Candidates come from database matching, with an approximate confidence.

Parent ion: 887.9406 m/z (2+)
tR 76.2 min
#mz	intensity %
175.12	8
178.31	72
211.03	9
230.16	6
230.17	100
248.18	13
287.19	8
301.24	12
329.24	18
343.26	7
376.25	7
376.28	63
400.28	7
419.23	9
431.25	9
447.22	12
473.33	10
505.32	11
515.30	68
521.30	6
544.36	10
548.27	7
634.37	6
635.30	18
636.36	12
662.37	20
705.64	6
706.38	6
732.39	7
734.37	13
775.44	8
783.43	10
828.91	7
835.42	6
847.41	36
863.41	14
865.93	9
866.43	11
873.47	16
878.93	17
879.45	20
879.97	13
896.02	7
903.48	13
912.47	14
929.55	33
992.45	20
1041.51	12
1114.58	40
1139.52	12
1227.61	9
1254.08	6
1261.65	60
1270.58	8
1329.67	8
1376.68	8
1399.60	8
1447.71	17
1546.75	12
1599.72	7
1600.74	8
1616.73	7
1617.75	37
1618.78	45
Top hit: (tmt)-GC(cam)TSVEEFMEK(tmt) (very strong)
PTMs: a TMT 6/10/11-plex tag on the N-terminus, carbamidomethylation on C2 and a TMT 6/10/11-plex tag on K11; Molecular formula: C70[13C]8H125N15[15N]2O25S2; Theoretical neutral mass: 1773.8683 Da; Precursor mass error: -0.9 ppm; Explained intensity: 35%; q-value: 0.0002; Observed mass: 1773.867 Da; Order not shown by the fragments: none
Peak identities: intact tag at 230.17 | b1 at 287.19 | y1 at 376.28 | a2 at 419.23 | b2 at 447.22 | y2 at 505.32 | b3 at 548.27 | b4 at 635.30 | y3 at 636.36 | a5 at 706.38 | b5 at 734.37 | y4 at 783.43 | a6 at 835.42 | b6 at 863.41 | precursor-18^2 at 878.93 | y5 at 912.47 | b7 at 992.45 | y6 at 1041.51 | b8 at 1139.52 | y8 at 1227.61 | b9 at 1270.58 | b10 at 1399.60

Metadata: Biological source: Arabidopsis thaliana. The peptides come from proteins digested with trypsin. The instrument was Orbitrap Fusion Lumos, and the fragmentation method was HCD.